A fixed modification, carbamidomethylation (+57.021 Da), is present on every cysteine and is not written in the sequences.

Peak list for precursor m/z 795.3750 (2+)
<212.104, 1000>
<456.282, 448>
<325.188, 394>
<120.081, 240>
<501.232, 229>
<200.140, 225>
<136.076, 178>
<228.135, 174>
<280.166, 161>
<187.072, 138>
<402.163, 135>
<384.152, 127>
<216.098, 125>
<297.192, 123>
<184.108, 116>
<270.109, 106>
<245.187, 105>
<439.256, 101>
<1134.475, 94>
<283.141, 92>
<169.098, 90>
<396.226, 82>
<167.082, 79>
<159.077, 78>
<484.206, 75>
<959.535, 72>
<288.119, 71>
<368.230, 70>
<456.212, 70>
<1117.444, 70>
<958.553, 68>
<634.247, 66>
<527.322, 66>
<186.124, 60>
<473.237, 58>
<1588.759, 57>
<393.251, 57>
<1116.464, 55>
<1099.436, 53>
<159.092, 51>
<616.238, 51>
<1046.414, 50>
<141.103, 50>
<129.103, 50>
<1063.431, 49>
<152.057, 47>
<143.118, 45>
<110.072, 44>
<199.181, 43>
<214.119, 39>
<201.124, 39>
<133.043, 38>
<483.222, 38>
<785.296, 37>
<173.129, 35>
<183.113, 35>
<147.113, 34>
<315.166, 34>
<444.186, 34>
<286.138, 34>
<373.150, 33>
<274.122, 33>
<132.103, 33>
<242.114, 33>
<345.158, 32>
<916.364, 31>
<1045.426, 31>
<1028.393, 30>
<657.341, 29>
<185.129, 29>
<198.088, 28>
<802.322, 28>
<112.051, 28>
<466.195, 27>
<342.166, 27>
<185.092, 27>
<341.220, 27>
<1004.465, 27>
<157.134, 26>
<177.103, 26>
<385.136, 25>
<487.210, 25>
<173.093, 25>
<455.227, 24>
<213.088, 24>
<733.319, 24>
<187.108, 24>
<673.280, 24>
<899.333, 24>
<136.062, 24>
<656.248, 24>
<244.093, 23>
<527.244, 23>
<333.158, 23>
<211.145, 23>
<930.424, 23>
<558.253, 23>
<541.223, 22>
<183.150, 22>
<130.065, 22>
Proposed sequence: DATNVGDEGGFAPNIL [0.99]
Mods: none; Molecular formula: C68H104N18O26; Calculated mass: 1588.7369 Da; Precursor error: -0.9 ppm; Matched intensity: 44%; Cleavages seen: 12 of 15; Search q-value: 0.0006; Observed mass: 1588.735 Da; Order not fixed by the main ion series: D1-A2, P13-N14
Fragment ions: 120.081 (Imm-F) | 132.103 (y1) | 159.077 (a2) | 187.072 (b2) | 244.093 (int(EGG)) | 245.187 (y2) | 270.109 (b3-18) | 283.141 (int(APN)) | 288.119 (b3) | 315.166 (int(TNV)) | 325.188 (int(PNI)) | 333.158 (int(GGFA)) | 341.220 (y3-18) | 384.152 (b4-18) | 385.136 (b4-17) | 396.226 (int(APNI)) | 402.163 (b4) | 439.256 (y4-17) | 456.282 (y4) | 473.237 (a5) | 483.222 (b5-18) | 484.206 (b5-17) | 501.232 (b5) | 527.322 (y5) | 541.223 (b6-17) | 558.253 (b6) | 656.248 (b7-17) | 673.280 (b7) | 785.296 (b8-17) | 802.322 (b8) | 899.333 (b10-17) | 916.364 (b10) | 1045.426 (b11-18) | 1046.414 (b11-17) | 1063.431 (b11) | 1116.464 (b12-18) | 1117.444 (b12-17) | 1134.475 (b12)

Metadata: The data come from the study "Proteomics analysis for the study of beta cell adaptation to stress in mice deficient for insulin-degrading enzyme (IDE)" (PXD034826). Species: Mus musculus. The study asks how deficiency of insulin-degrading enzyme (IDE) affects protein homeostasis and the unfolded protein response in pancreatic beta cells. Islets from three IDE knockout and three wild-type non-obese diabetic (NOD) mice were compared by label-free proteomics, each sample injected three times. Experimental condition: strain: NOD; material: pancreatic islets. Cleavage enzyme: trypsin. Acquisition instrument: timsTOF. Fragments with a clear isotope pattern were recalculated as singly charged ions.